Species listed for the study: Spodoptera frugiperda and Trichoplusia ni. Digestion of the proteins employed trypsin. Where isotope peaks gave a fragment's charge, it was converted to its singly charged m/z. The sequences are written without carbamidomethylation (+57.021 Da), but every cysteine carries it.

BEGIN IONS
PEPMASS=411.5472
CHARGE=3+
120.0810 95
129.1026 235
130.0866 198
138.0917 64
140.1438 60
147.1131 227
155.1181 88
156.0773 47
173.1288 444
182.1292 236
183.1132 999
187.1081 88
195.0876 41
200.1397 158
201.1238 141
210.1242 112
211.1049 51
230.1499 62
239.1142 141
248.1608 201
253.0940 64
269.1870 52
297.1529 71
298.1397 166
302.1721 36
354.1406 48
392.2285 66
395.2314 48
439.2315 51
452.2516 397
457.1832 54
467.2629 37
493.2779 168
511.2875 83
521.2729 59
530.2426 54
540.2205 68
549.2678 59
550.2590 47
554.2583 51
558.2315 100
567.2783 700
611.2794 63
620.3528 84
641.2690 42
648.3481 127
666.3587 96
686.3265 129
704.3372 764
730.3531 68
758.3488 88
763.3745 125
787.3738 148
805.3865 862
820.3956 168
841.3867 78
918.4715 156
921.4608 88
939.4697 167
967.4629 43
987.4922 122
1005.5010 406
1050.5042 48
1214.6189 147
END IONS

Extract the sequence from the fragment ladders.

The precursor ion (m/z 411.5472, charge 3+) has a neutral mass of 1231.620 Da.

Series: y; read from: C-terminus; start: water plus a proton (19.018):
y1 147.1131: +128.0953 = K
y2 248.1608: +101.0477 = T
y3 395.2314: +147.0706 = F
y4 452.2516: +57.0202 = G
y5 567.2783: +115.0267 = perhaps D
y6 704.3372: +137.0589 = H
y7 805.3865: +101.0493 = T
y8 918.4715: +113.0850 = L/I
y9 1005.5010: +87.0295 = S
From the last y ion to the intact peptide (MH+): 227.13 = perhaps A + R, or L/I + N, or Q + V (order unknown)

These singly charged ions give only part of the sequence: {227.13}SLTH{115.0267}GFTK. L = Leu or Ile.

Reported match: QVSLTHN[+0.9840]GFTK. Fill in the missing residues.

The gap of 227.13 is QV, calculated 227.127.
The gap of 115.0267 is N[+0.9840], calculated 115.027.
The peptide's calculated mass is 1231.620 Da.

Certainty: high
Annotation:
- Imm-F, 120.0810
- y1-H2O, 129.1026
- y1-NH3, 130.0866
- y1, 147.1131
- int SL-CO, 173.1288
- int SL-H2O, 183.1132
- int VS, 187.1081
- a2, 200.1397
- int SL, 201.1238
- b2-H2O, 210.1242
- y2-H2O, 230.1499
- int TH, 239.1142
- y2, 248.1608
- int HN[+0.9840], 253.0940
- b3-H2O, 297.1529
- b3-NH3, 298.1397
- int SLT, 302.1721
- int THN[+0.9840], 354.1406
- y3, 395.2314
- int SLTH, 439.2315
- y4, 452.2516
- int HN[+0.9840]GF, 457.1832
- b5-H2O, 511.2875
- y5-H2O, 549.2678
- y5, 567.2783
- b6-H2O, 648.3481
- b6, 666.3587
- y6-H2O, 686.3265
- y6, 704.3372
- b7-H2O, 763.3745
- y7-H2O, 787.3738
- y7, 805.3865
- b8-H2O, 820.3956
- y8, 918.4715
- b9-H2O, 967.4629
- y9-H2O, 987.4922
- y9, 1005.5010